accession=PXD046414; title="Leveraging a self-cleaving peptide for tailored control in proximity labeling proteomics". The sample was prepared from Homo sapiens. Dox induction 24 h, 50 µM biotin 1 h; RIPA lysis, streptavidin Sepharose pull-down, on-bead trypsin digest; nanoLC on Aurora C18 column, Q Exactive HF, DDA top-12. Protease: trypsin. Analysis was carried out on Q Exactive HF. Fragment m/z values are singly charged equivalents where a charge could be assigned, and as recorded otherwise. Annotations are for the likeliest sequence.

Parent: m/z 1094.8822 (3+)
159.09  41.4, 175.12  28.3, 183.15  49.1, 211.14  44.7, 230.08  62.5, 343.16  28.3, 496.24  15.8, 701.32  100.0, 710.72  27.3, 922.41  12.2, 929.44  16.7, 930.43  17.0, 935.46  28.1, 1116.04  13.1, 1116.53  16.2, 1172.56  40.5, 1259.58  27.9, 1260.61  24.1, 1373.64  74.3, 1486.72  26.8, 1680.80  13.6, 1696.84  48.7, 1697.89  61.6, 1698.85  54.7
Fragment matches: y1 +R (175.12); y5 (701.32); y7 +LD (929.44); y10 +GSV (1172.56); y11 +S (1259.58); y12 +N (1373.64); y13 +L (1486.72); y15 +PI (1696.84); b2 +DN (230.08); b3 +L (343.16); b5-NH3 (496.24); IP-CO internal (183.15); IP internal (211.14); Imm-W (159.09)
Top candidate: DNLLGISWVDSSWIPILNSGSVLDYFSER
Match confidence: very likely
Monoisotopic mass: 3281.6245 Da | Explained intensity: 69% | Bonds covered: 10 of 28 | Organism: Homo sapiens | Observed mass: 3281.625 Da | Order not fixed by the main ion series: D1-N2, L4-I14, P15-I16, G20-V22, L23-D24, Y25-E28